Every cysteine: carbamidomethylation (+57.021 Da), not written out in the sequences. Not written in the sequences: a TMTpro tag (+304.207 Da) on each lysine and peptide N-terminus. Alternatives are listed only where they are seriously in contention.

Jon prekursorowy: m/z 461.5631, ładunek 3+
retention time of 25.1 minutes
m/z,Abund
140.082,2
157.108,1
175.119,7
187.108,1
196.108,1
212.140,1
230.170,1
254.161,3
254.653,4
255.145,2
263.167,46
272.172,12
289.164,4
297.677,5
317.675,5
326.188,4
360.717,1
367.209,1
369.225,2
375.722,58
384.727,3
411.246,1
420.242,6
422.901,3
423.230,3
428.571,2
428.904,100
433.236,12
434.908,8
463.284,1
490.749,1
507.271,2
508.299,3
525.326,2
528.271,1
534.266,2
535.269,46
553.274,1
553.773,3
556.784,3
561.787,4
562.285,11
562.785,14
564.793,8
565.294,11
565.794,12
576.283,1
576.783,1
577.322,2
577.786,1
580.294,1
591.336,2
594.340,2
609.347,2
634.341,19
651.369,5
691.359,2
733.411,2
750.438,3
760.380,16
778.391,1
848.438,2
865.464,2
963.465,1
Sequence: DDVGS[Phospho]PRPR (confidence 0.99)
PTMs: phosphorylation on S5
Elemental formula: C48[13C]7H93N16[15N]2O21P
Share of listed intensity explained: 73%
Cleavages seen: 7 of 8
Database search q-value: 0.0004
Source protein: Ras-related protein Rab-34, isoform NARR (RAB34, P0DI83)
Position in protein: 9-17
Taxon: Homo sapiens
Neutral mass: 1381.667 Da
Peak identities: y1-H2O = 157.11; y1 = 175.12; y2-H2O = 254.16; y4-NH3(2+) = 254.65; y2-NH3 = 255.15; y4(2+) = 263.17; y2 = 272.17; y5-H3PO4(2+) = 297.68; y6-H3PO4(2+) = 326.19; y7-H3PO4(2+) = 375.72; y3-NH3 = 411.25; b1 = 420.24; precursor-H3PO4(3+) = 428.90; y8-H3PO4(2+) = 433.24; a2 = 507.27; y4-NH3 = 508.30; y4 = 525.33; b2 = 535.27; b3 = 634.34; y6-H3PO4 = 651.37; b4 = 691.36; y7-H3PO4 = 750.44; b5-H3PO4 = 760.38; y8-H3PO4 = 865.46

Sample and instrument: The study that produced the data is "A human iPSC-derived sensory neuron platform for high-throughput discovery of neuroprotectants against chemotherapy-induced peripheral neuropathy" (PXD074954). The biological material was derived from Homo sapiens. The study builds a human iPSC-derived sensory neuron model of paclitaxel-induced axon degeneration and screens kinase inhibitors for neuroprotection, identifying STE20 kinases (MAP4K4, MINK1, TNIK) as targets. This dataset holds the 24 high-pH reversed-phase fractions of one TMTpro 18plex phosphoproteome multiplex, in which the compared conditions are mixed within each run. Conditions of this sample: run type: fraction series; extract: Fe-NTA phosphopeptide enrichment; fraction: 17. Peptides were produced with trypsin as the protease. The fragmentation method was HCD, and the measurements were made on Orbitrap Ascend.